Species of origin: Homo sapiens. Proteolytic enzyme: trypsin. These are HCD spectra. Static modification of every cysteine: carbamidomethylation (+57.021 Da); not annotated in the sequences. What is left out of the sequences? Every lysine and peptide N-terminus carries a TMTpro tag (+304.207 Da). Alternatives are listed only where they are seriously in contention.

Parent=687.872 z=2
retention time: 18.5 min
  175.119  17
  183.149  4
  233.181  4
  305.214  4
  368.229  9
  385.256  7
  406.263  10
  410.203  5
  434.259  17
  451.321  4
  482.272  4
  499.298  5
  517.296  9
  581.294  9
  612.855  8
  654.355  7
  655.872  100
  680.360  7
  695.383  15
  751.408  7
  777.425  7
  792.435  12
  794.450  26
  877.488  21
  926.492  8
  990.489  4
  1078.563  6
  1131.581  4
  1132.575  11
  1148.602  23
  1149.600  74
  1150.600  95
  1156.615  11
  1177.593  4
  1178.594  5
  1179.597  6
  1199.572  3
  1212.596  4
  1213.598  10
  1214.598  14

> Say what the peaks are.
175.119: y1
385.256: y3
499.298: y4
794.450: y7
434.259: b1
581.294: b2
990.489: b6
368.229: y3-NH3
482.272: y4-NH3
777.425: y7-NH3
877.488: y8-CH4SO
517.296: b2-CH4SO
926.492: b6-CH4SO
406.263: a1
655.872: parent-CH4SO(2+)
410.203: int PPTN
305.214: cleaved tag

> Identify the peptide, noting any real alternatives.
EM[+15.9949]PPTNPIR
ID confidence: 0.99

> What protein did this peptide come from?
14-3-3 protein sigma (SFN, P31947), residues 161 to 169.